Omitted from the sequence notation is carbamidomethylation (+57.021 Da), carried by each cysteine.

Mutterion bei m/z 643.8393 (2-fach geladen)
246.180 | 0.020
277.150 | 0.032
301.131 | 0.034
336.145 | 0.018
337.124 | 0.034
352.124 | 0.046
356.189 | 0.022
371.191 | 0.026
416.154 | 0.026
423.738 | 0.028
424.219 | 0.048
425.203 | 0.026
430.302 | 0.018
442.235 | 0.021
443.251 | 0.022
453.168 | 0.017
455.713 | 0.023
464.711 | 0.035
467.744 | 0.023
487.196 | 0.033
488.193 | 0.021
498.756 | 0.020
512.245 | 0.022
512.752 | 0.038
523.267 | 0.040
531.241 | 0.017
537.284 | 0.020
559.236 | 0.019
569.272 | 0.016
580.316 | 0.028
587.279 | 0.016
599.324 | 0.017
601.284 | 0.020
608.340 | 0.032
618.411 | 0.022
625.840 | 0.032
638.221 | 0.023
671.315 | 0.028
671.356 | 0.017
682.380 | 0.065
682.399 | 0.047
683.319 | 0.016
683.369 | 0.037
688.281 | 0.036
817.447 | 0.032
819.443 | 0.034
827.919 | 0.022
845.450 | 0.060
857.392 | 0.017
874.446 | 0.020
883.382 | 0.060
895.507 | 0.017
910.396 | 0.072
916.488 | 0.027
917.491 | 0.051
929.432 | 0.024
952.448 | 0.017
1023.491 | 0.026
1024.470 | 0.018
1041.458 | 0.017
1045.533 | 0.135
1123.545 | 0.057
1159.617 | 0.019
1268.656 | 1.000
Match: QLEAYHDAIVK (99%)
Modified residues: none
Theoretical neutral mass: 1285.6667 Da
Share of listed intensity explained: 28%
Bonds covered: 7 of 10
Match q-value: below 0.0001
Residues whose order the peaks leave open: Q1-L2, H6-D7, V10-K11
Identified fragments: 246.180 y2+ +VK; 430.302 y4+ +AI; 682.380 y6+ +HD; 845.450 y7+ +Y; 916.488 y8+ +A; 1045.533 y9+ +E; 523.267 y9++; 371.191 b3+ +QLE; 442.235 b4+ +A; 857.392 b7+ +YHD; 464.711 b8++ +A; 424.219 b4-H2O+; 425.203 b4-NH3+; 587.279 b5-H2O+; 910.396 b8-H2O+; 455.713 b8-H2O++; 1023.491 b9-H2O+; 1024.470 b9-NH3+; 512.245 b9-H2O++; 1123.545 b10-NH3+; 416.154 int(YHD); 487.196 int(AYHD)

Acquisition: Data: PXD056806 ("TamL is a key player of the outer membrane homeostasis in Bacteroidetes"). Sample organism: Flavobacterium johnsoniae. Experimental condition: medium: CYE medium. The protease here was trypsin. Mass spectrometer used: timsTOF Pro.